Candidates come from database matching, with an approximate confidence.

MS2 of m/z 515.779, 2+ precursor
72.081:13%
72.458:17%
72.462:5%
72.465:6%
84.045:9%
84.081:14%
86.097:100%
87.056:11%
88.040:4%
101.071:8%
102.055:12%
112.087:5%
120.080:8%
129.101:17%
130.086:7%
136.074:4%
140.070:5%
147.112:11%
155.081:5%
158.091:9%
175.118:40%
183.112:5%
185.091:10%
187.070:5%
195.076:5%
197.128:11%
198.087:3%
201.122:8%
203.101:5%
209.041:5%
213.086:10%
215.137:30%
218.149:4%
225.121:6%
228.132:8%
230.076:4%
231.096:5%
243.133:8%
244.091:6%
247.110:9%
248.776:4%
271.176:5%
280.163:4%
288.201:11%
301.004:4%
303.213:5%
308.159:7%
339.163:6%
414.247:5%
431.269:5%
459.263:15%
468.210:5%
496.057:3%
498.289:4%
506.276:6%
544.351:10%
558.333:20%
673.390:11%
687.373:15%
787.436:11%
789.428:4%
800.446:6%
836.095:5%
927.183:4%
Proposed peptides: {"ETLEVNGLR": 0.99}
Chemical formula: C43H75N13O16 | Calculated monoisotopic mass: 1029.5455 Da | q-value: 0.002 | Protein: Beta-ketoacyl-[acyl-carrier-protein] synthase III (fabH, A0A0K2G811) | Position in protein: 233-241 | Protein's organism: Nitrospira moscoviensis | Measured neutral mass: 1029.543 Da | Residues the ladder does not order: E1-T2, N6-G7
Fragment annotation: imm(V) (72.081), imm(E-H2O) (84.045), imm(L/I) (86.097), imm(N) (87.056), a1 (102.055), imm(R-NH3) (112.087), y1-NH3 (158.091), y1 (175.118), int(TL-H2O) (197.128), a2 (203.101), b2-H2O (213.086), int(TL) (215.137), int(LE-H2O) (225.121), b2 (231.096), int(LE) (243.133), y2-NH3 (271.176), y2 (288.201), y4 (459.263), y5 (558.333), y6 (687.373)

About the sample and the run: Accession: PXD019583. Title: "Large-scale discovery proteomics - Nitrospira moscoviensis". The sample was obtained from Nitrospira moscoviensis. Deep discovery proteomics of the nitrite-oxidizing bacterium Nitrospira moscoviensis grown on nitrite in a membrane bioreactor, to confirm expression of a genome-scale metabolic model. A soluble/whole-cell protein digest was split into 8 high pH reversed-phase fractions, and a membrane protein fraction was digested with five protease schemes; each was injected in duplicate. The sample: run type: fraction series; strain: M-1; genome: NZ_CP011801.1; material: cells; medium: NOB mineral salts medium with nitrite; setting: membrane bioreactor, steady state; extract: soluble protein fraction, high pH reversed-phase fractionated; fraction: high pH fraction 2. The peptides come from proteins digested with trypsin. The peptides were measured on Q Exactive.